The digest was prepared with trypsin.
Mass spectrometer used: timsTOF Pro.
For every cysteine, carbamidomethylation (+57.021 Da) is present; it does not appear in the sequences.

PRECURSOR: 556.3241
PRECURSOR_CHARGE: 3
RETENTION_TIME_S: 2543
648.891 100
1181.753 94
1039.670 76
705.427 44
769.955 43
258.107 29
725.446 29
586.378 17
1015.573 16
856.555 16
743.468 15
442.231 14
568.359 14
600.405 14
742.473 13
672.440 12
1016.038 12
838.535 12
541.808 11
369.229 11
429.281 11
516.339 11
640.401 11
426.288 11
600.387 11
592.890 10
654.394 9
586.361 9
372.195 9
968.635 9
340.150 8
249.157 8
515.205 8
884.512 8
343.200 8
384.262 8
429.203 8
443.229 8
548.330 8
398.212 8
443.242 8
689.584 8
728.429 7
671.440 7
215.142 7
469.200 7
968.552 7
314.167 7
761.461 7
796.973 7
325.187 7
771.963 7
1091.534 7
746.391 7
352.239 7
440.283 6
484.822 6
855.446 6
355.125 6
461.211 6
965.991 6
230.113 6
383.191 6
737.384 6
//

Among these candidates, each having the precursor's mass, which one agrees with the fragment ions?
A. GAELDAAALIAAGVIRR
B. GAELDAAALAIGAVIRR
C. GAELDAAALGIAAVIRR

GAELDAAALIAAGVIRR, choice A. A count of matched b and y ions gives 11 for A, 9 for B and 8 for C.

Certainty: 85%
Close rivals: GAELGAAELIAAGVIRR (15%)
Peak annotations for the leading candidate:
600.387: y5
671.440: y6
742.473: y7
968.635: y9
484.822: y9++
1039.670: y10
1181.753: y12
648.891: y13++
705.427: y14++
769.955: y15++
258.107: b3
654.394: y6-NH3
725.446: y7-NH3
838.535: y8-NH3
796.973: y16-NH3++
230.113: a3